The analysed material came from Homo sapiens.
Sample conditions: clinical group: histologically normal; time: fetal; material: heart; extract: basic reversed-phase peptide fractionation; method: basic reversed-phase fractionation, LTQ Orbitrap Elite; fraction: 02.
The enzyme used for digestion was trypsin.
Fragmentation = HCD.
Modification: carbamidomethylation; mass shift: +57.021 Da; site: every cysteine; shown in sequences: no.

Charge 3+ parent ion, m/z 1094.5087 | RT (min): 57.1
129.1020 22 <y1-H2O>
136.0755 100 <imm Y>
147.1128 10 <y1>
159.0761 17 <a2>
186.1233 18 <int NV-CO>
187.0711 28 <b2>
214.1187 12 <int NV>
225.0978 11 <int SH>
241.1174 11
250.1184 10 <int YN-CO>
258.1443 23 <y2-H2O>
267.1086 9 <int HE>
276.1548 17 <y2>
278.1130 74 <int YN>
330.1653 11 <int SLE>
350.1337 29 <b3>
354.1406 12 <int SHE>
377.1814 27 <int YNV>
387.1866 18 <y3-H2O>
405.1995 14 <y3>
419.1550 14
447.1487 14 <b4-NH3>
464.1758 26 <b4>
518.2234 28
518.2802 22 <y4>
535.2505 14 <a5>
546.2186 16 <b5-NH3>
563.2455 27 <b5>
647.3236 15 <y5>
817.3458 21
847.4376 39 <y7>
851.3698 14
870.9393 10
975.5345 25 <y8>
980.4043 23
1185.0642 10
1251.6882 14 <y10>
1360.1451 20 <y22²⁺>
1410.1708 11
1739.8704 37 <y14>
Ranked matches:
1) GEYNVYSTFQSHEPEFDYLKSLEIEEK (prob. 99%)
Modifications: none; Elemental formula: C149H213N33O51; Error: -1.4 ppm; Explained intensity: 84%; Bonds covered: 13 of 26